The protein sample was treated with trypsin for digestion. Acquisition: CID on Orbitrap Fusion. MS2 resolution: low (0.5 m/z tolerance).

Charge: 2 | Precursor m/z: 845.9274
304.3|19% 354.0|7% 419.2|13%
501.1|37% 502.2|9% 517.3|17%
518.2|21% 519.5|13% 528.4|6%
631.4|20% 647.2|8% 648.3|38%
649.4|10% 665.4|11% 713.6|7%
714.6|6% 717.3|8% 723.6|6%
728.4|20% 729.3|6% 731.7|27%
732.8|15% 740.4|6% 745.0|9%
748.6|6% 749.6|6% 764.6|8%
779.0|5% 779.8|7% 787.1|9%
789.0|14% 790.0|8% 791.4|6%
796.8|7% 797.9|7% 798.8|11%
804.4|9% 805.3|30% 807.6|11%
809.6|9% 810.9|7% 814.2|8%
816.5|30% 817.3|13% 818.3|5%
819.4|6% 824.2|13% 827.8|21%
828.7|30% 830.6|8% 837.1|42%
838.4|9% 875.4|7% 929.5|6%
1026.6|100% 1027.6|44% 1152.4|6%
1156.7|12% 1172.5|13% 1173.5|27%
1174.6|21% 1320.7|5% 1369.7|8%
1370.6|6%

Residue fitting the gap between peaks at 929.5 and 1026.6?
Delta = 97.1; match: proline (P) (residue mass 97.1).

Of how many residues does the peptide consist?
Residue count: 15.

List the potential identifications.
QGGQFM[+15.9949]PLGQIVDER
Match confidence: very high

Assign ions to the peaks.
304.3: y2, 354.0: b4-NH3, 419.2: y3, 501.1: b5-NH3 or y4-NH3, 518.2: y4 or b5, 631.4: y5, 647.2: b6-H2O, 648.3: b6-NH3, 649.4: b6-NH3 13C, 665.4: b6, 816.5: y7, 817.3: y7 13C, 837.1: precursor-H2O^2+, 875.4: b8, 929.5: y8, 1026.6: y9, 1027.6: y9 13C, 1156.7: y10-NH3 or b11-NH3, 1173.5: b11 or y10, 1320.7: y11, 1369.7: b13-H2O

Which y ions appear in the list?
y2, y3, y5, y7, y8, y9 and y11.

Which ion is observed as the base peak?
The ion y9 accounts for m/z 1026.6: the last 9 residues (PLGQIVDER), charge 1+.

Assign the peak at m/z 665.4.
m/z 665.4 = b6; the first 6 residues (QGGQFM), charge 1+.

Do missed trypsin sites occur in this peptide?
None were missed.